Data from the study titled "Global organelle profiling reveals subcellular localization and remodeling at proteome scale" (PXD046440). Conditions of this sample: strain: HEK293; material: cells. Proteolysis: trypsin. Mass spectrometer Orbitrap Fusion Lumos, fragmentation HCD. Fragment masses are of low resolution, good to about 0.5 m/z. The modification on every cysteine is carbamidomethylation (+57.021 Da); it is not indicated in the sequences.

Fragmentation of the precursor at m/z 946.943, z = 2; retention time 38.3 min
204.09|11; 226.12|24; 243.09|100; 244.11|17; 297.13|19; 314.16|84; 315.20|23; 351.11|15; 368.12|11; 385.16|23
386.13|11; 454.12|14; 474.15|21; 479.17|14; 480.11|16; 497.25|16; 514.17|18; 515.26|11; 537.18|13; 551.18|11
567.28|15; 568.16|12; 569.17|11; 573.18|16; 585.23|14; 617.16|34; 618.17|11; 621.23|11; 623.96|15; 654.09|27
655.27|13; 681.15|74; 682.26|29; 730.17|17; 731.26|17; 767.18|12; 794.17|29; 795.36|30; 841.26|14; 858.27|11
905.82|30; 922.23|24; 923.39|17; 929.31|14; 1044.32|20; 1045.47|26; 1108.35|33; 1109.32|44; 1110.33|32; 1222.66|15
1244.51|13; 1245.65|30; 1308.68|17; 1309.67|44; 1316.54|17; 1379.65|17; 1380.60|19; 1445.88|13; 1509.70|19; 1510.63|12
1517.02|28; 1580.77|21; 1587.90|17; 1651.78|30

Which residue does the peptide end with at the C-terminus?
Lysine (K)

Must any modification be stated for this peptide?
Affirmative: oxidation on M17.

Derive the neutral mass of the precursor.
First m/z − 1.00728, then × 2: 1891.871 Da.

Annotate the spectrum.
[(243.09, "b2"), (314.16, "b3"), (681.15, "y7"), (1108.35, "y10"), (682.26, "y7 iso1"), (794.17, "y8"), (654.09, "b7-H2O"), (922.23, "y9"), (226.12, "b2-NH3"), (385.16, "b4"), (297.13, "b3-NH3"), (514.17, "b5"), (1308.68, "y12"), (1379.65, "y13"), (923.39, "y9 iso1"), (480.11, "y4"), (497.25, "b5-NH3"), (623.96, "y6"), (351.11, "y3"), (567.28, "b6-H2O"), (585.23, "b6"), (537.18, "y5"), (767.18, "b8-H2O"), (368.12, "b4-NH3")]

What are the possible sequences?
- NQAAEASIWQIGSGEGM(+15.99)K (secure, 99%)